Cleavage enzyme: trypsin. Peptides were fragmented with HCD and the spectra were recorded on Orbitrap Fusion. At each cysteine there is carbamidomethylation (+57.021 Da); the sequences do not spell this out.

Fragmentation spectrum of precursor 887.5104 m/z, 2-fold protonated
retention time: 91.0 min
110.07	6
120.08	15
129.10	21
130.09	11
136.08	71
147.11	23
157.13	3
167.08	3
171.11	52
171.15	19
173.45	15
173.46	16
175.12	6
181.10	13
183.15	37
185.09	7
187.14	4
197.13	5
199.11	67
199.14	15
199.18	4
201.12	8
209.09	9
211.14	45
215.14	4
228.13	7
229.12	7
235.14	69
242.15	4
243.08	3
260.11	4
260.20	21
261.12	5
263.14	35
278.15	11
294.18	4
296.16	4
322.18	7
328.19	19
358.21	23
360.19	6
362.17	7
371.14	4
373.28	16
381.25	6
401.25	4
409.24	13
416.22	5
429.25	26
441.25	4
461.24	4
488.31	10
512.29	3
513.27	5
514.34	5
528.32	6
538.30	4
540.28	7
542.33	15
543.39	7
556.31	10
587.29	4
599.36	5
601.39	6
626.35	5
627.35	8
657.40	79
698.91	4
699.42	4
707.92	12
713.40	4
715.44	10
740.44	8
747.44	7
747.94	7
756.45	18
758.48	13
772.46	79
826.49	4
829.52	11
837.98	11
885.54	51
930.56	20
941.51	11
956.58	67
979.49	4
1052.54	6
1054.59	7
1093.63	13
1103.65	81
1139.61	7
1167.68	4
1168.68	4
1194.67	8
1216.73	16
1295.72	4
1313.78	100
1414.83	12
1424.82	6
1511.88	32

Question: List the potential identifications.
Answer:
1. VYPTPLFALGNLDLLK (confidence 0.99)

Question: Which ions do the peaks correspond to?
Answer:
Imm-F	120.08
y1-18	129.10
y1-17	130.09
Imm-Y	136.08
y1	147.11
int(LG)	171.11
int(PT-18)	181.10
int(PL-28)	183.15
int(PT)	199.11
int(LD-28)	201.12
int(PL)	211.14
int(NL)	228.13
int(LD)	229.12
a2	235.14
int(ALG)	242.15
y2	260.20
int(YP)	261.12
b2	263.14
int(PTP-18)	278.15
int(PTP)	296.16
int(PLF)	358.21
b3	360.19
int(YPT)	362.17
y3	373.28
int(PTPL)	409.24
int(PLFA)	429.25
b4	461.24
y4	488.31
b5-18	540.28
int(PLFAL)	542.33
int(PTPLF)	556.31
int(PLFALG)	599.36
y5	601.39
int(PTPLFA)	627.35
y12(2+)	657.40
y13-18(2+)	698.91
y13-18(2+) isotope	699.42
y13(2+)	707.92
y6	715.44
y14-18(2+)	747.44
y14-18(2+) isotope	747.94
y14(2+)	756.45
y7	772.46
y15(2+)	837.98
y8	885.54
y9	956.58
y10	1103.65
y11	1216.73
y12	1313.78
y13	1414.83
y14	1511.88
Further peaks fit a co-eluting peptide: VVEMQSEGGAAGTVHGSLQAGALTTTYTASQGLLLK/4 at m/z 887.46, with b2 199.14, b3 328.19, y5 543.39, b5 587.29, y7 758.48, y8 829.52, y9 930.56, y10 1093.63, y11 1194.67, y12 1295.72